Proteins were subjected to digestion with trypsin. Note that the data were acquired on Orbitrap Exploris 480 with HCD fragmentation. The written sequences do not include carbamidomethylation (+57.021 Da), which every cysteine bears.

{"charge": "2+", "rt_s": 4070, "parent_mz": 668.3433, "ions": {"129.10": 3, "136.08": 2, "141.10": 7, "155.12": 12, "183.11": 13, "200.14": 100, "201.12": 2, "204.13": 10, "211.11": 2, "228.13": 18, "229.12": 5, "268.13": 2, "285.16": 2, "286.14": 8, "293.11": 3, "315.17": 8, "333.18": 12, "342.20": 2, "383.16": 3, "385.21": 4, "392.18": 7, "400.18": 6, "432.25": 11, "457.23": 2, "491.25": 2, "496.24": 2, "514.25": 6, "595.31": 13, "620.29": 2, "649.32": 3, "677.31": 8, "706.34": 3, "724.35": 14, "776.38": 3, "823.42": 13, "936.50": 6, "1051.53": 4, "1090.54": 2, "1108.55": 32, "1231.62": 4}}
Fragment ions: 204.13 = y2 +GK, 333.18 = y3 +E, 432.25 = y4 +V, 595.31 = y5 +Y, 724.35 = y6 +E, 823.42 = y7 +V, 936.50 = y8 +I, 1051.53 = y9 +D, 1108.55 = y10 +G, 228.13 = b2 +NI, 285.16 = b3 +G, 400.18 = b4 +D, 129.10 = y1-H2O, 315.17 = y3-H2O, 706.34 = y6-H2O, 1090.54 = y10-H2O, 211.11 = b2-NH3, 268.13 = b3-NH3, 383.16 = b4-NH3, 496.24 = b5-NH3, 200.14 = a2, 201.12 = internal DI-CO, 229.12 = internal DI, 286.14 = internal IGD, 293.11 = internal EY, 342.20 = internal IVE, 385.21 = internal GDIV, 392.18 = internal VEY, 457.23 = internal DIVE, 491.25 = internal VEYV, 136.08 = imm. Y
Matches:
1) NIGDIVEYVEGK | very strong, 99%
Intensity explained: 84%; Cleavages seen: 9 of 11; Observed mass: 1334.672 Da